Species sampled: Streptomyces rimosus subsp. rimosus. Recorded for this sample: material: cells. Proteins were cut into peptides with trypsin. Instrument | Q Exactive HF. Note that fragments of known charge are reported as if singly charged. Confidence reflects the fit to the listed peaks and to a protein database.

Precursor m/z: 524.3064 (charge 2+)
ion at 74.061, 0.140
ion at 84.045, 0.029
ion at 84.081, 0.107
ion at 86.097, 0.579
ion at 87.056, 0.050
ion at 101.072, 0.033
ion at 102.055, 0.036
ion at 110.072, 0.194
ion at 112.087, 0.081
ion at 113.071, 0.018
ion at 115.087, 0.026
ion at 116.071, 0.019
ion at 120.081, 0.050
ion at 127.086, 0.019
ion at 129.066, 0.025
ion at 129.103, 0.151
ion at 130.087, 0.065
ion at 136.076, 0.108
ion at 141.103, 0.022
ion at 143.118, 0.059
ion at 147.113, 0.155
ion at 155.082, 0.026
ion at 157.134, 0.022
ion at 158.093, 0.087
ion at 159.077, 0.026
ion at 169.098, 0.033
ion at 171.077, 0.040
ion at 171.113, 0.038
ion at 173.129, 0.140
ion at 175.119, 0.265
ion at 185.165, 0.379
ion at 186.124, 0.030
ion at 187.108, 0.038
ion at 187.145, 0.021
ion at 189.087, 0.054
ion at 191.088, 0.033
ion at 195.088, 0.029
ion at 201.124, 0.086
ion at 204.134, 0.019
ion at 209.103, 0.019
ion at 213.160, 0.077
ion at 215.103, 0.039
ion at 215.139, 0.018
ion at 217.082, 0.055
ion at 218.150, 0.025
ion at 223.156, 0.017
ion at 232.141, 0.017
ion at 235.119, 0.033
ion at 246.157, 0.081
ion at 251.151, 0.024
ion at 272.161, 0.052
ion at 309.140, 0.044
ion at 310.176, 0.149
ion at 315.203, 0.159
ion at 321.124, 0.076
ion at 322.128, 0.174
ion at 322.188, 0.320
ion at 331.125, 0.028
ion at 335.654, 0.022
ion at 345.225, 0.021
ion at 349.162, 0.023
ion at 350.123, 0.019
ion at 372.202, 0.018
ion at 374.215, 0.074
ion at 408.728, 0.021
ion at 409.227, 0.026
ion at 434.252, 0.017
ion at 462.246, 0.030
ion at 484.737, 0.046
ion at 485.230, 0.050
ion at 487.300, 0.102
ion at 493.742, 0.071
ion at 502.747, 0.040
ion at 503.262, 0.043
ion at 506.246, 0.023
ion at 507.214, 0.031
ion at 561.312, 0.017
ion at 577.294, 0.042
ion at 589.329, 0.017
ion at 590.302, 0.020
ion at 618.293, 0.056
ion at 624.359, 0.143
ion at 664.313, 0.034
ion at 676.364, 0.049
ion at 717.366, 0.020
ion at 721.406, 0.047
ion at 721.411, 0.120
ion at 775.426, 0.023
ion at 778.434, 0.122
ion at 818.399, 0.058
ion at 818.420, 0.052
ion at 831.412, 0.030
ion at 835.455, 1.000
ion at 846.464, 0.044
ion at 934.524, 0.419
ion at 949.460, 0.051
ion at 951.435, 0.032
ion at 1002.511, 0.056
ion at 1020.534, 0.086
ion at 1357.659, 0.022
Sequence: IVGGPHIQAR
Match confidence: 0.99
Modifications: none
Elemental formula: C46H78N16O12
Precursor mass error: -0.3 ppm
Matched intensity: 49%
From protein: Ribonuclease J (rnj, A0ABY3YXA4)
Residues whose order the peaks leave open: none
Annotation:
Imm-Q-17 84.045
Imm-L/I 86.097
Imm-Q 101.072
Imm-H 110.072
Imm-R-17 112.087
int GP-28 127.086
int GP 155.082
y1-17 158.093
y1 175.119
a2 185.165
b2 213.160
int HI-28 223.156
int PH 235.119
y2 246.157
int HI 251.151
int GGPH 349.162
y3 374.215
y4 487.300
b6 561.312
y5 624.359
y6 721.411
y7 778.434
y8 835.455
y9 934.524